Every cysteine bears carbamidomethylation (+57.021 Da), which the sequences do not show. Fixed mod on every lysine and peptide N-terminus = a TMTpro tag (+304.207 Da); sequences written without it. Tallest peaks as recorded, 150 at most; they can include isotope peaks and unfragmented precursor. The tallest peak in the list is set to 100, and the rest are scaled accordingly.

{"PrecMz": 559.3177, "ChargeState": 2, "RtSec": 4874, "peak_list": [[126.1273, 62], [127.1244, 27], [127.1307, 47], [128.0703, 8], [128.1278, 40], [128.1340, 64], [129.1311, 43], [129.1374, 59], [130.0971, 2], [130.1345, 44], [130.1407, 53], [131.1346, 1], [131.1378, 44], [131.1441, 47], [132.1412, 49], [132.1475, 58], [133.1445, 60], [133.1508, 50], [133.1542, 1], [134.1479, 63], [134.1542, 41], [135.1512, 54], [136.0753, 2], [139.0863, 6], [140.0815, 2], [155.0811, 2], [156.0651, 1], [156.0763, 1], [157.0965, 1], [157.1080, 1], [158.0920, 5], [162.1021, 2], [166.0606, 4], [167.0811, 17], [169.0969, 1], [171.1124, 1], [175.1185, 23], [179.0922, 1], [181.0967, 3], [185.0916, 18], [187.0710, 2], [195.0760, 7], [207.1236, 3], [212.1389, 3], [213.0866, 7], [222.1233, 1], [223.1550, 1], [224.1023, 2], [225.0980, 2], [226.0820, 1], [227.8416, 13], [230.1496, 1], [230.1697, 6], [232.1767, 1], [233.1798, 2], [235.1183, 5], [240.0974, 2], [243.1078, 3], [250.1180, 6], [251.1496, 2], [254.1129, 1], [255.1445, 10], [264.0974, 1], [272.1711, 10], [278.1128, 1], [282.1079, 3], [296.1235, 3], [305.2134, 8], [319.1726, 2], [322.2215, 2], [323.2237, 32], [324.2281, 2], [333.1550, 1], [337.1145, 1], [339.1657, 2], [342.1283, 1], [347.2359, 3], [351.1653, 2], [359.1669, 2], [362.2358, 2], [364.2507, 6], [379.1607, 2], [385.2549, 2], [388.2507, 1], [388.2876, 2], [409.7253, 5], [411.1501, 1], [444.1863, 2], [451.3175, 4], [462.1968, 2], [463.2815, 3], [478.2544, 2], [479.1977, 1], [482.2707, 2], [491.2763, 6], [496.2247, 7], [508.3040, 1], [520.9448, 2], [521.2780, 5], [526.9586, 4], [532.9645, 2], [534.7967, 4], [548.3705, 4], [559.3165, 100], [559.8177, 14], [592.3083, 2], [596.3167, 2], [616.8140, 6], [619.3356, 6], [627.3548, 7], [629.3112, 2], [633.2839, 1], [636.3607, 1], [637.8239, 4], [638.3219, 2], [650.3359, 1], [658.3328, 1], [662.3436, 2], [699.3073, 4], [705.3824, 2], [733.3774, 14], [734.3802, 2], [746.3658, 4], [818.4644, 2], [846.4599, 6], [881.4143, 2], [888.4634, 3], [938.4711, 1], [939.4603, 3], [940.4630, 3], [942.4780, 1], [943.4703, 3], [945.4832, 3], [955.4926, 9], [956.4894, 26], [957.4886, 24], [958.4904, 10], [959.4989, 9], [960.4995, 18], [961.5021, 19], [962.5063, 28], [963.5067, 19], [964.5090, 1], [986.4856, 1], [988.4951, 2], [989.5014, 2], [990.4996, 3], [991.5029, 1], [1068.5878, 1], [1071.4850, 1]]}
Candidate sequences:
* GEQNIPR	99%
Mods: only the fixed ones
Formula: C41[13C]7H81N13[15N]2O15
Precursor mass error: -0.3 ppm
Matched intensity: 70%
Backbone bonds with an ion: 6 of 6
Protein's organism: Homo sapiens
Residues the ladder does not order: none
Explained peaks:
559.3165,precursor 2+
128.1340,tag reporter
134.1479,tag reporter
126.1273,tag reporter
133.1445,tag reporter
129.1374,tag reporter
132.1475,tag reporter
135.1512,tag reporter
130.1407,tag reporter
133.1508,tag reporter
132.1412,tag reporter
131.1441,tag reporter
127.1307,tag reporter
131.1378,tag reporter
130.1345,tag reporter
129.1311,tag reporter
134.1542,tag reporter
128.1278,tag reporter
127.1244,tag reporter
175.1185,y1
559.8177,precursor 2+ isotope
733.3774,b4
272.1711,y2
255.1445,y2-NH3
305.2134,tag ion
627.3548,y5
491.2763,b2
619.3356,b3
846.4599,b5
158.0920,y1-NH3
463.2815,a2
362.2358,b1
385.2549,y3
482.2707,y4-NH3
818.4644,a5
734.3802,b4 isotope
705.3824,a4
131.1346,tag reporter
157.1080,y1-H2O
133.1542,tag reporter

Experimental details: The sample was sourced from Homo sapiens. Recorded for this sample: method: TMTpro 18-plex, Orbitrap HCD MS2. Protein digestion was performed with trypsin. The fragments were produced by HCD.